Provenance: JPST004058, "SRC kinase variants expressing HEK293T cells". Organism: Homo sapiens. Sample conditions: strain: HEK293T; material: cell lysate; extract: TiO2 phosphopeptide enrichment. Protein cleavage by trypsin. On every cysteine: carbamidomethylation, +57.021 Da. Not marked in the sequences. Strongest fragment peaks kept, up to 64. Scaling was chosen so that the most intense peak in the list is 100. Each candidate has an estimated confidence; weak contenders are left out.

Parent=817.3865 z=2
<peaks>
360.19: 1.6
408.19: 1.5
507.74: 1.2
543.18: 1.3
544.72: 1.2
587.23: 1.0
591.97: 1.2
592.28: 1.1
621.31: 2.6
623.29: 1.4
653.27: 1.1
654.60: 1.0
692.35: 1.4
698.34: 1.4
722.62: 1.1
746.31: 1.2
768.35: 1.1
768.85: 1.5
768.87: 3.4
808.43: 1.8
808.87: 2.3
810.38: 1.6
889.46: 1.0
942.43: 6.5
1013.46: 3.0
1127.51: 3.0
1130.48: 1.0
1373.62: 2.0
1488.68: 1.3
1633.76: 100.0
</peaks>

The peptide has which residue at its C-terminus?
Lysine, K.

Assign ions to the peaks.
y(5) (746.31), y(7) (942.43), y(8) (1013.46), y(9) (1127.51), b(3) (360.19), b(5) (621.31), b(6) (692.35), b(11) (1373.62), p-NH3 2+ (808.87), p (1633.76)

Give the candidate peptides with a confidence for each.
#1 VPYFNAPVY(+79.97)LENK | 99%

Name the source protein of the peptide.
H/ACA ribonucleoprotein complex subunit 1 (GAR1, Q9NY12), residues 95 to 107.

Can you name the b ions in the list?
b3, b5, b6 and b11.